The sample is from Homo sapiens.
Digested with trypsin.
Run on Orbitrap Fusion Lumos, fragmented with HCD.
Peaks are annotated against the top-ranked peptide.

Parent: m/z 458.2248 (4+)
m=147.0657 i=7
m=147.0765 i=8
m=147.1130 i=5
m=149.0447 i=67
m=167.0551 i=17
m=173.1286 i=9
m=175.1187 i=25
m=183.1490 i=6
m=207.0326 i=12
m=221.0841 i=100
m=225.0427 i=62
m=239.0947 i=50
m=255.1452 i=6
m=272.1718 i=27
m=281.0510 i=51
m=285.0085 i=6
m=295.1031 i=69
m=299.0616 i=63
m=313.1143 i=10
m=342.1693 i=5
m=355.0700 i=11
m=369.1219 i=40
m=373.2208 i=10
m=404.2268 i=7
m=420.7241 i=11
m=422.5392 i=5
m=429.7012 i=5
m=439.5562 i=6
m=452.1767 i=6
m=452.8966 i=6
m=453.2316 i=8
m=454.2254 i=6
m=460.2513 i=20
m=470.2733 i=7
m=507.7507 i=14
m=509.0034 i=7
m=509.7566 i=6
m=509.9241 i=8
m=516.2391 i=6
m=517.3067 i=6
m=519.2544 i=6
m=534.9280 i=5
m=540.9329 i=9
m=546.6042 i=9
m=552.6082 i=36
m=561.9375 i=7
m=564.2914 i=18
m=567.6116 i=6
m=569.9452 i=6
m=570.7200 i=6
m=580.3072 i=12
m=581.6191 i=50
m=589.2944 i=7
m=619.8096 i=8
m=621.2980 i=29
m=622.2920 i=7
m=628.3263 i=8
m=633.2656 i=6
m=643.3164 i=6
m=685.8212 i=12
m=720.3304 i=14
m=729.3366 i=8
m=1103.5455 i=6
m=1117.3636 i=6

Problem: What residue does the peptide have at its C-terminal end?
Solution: Arginine, symbol R.

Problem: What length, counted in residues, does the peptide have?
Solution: It has 16 residues.

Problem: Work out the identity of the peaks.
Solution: 175.1187: y1 +R; 272.1718: y2 +P; 373.2208: y3 +T; 460.2513: y4 +S; 589.2944: y5 +E; 429.7012: y8^2 +PGD; 507.7507: y9^2 +R; 564.2914: y10^2 +L; 628.3263: y11^2 +Q; 552.6082: y14^3 +ERD; 581.6191: y15^3 +S; 621.2980: b11^2; 685.8212: b12^2 +E; 729.3366: b13^2 +S; 255.1452: y2-NH3; 619.8096: y11-NH3^2; 720.3304: b13-H2O^2; 147.0765: a2

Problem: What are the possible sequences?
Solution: SSERDQLRPGDESTPR
Assignment confidence: very strong, 99%
Alternatives: none found

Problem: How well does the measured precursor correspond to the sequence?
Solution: From the calculated m/z, 458.2239, an error of +2.0 ppm follows.

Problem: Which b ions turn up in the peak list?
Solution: b11, b12 and b13.